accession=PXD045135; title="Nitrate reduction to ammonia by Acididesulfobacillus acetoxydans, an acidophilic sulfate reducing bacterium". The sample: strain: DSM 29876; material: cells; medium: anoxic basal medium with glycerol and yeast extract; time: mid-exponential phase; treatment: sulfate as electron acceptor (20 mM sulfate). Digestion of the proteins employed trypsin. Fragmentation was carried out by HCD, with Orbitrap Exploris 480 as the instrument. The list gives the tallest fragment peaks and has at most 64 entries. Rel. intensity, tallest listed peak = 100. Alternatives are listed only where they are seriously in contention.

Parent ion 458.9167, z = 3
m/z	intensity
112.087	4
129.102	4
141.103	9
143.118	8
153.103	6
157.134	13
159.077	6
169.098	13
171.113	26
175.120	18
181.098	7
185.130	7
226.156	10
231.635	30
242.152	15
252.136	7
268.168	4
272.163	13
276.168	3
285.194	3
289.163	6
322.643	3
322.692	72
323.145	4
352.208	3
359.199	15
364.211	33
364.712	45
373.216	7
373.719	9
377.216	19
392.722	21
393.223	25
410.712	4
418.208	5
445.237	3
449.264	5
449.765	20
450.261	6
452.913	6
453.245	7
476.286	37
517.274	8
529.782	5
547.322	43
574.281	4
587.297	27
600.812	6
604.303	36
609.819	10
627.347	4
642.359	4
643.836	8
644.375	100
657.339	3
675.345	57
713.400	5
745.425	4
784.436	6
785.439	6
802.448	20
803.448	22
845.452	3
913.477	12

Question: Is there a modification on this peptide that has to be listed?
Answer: Negative.

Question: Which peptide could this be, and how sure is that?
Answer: ALDRVSAAEMRR
Match confidence: confident, 99%

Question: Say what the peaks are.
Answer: 175.120 -> y1, 231.635 -> y3++, 410.712 -> y7++, 359.199 -> y9+++, 185.130 -> b2, 642.359 -> b6, 713.400 -> b7, 784.436 -> b8, 392.722 -> b8++, 913.477 -> b9, 600.812 -> b11++, 445.237 -> y3-NH3, 574.281 -> y4-NH3, 529.782 -> y9-NH3++, 587.297 -> y10-NH3++, 643.836 -> y11-NH3++, 157.134 -> a2, 272.163 -> a3, 452.913 -> prec-H2O+++, 453.245 -> prec-NH3+++, 112.087 -> immonium R-NH3
Further peaks fit a co-eluting peptide: LGTPAVTTR, charge 2, m/z 458.27; its peaks: 171.113 -> b2, 276.168 -> y2, 377.216 -> y3, 476.286 -> y4, 547.322 -> y5, 644.375 -> y6, 745.425 -> y7, 802.448 -> y8